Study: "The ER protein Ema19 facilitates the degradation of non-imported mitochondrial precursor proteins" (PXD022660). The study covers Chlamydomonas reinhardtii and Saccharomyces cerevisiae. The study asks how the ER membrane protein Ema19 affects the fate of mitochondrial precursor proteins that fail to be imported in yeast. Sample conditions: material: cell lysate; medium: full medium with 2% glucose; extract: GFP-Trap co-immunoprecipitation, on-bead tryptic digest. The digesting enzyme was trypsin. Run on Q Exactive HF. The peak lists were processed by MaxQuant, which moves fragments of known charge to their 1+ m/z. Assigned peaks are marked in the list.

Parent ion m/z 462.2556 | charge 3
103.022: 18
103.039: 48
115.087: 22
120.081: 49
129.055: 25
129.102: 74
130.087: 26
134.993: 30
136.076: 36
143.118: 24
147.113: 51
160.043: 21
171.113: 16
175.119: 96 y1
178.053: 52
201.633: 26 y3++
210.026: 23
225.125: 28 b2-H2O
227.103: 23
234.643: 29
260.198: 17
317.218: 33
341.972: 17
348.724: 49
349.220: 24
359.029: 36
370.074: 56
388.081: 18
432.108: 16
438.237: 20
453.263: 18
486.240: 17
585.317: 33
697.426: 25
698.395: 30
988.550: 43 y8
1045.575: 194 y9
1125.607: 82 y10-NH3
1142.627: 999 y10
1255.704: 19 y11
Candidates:
#1 (+42.01)-SLPGSKLEEARR 99%
Modifications: acetylation on the N-terminus
Precursor mass error: -1.5 ppm
Intensity explained: 60%
Bonds covered: 6 of 11
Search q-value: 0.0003
Measured neutral mass: 1383.745 Da